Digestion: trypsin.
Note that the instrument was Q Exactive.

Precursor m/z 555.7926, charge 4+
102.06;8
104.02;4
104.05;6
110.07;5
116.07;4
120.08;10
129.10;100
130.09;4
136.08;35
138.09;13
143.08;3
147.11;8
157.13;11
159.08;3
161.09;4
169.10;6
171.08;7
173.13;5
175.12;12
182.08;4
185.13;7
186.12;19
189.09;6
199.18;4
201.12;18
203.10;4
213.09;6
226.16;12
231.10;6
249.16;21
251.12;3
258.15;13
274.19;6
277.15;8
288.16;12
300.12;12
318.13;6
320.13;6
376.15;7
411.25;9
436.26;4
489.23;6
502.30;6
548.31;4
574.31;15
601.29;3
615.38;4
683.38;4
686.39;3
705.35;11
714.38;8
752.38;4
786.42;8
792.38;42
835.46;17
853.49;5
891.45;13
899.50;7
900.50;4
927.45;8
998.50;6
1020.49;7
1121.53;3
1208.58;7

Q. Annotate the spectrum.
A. imm E at 102.06, imm M at 104.05, imm H at 110.07, imm Y at 136.08, b2-NH3 at 169.10, y1 at 175.12, b2 at 186.12, y2 at 274.19, STE-H2O internal at 300.12, STE internal at 318.13, PDY internal at 376.15, y3 at 411.25, PDYL internal at 489.23, y4 at 574.31, y5 at 705.35, b7 at 786.42, y6 at 792.38, y7 at 891.45, b8 at 899.50, y8 at 1020.49, y10 at 1208.58

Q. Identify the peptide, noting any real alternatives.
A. GKPKPDYLISTEVSMYHVR
Confidence: 99%

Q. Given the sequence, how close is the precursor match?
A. Compared with the calculated m/z (555.7925), the error amounts to +0.2 ppm.

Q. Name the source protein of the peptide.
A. Heme-degrading monooxygenase HmoA (hmoA, O31534), residues 81 to 99.